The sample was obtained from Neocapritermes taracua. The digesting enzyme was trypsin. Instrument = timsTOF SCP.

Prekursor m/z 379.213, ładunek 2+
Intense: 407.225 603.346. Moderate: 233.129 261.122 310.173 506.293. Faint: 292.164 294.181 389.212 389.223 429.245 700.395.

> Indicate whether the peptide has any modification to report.
No reportable modification.

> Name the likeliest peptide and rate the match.
GPPVPYK - 99%

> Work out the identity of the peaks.
310.173 y2
407.225 y3
506.293 y4
603.346 y5
700.395 y6
292.164 y2-H2O
389.212 y3-H2O
261.122 int(PY)
294.181 int(PPV)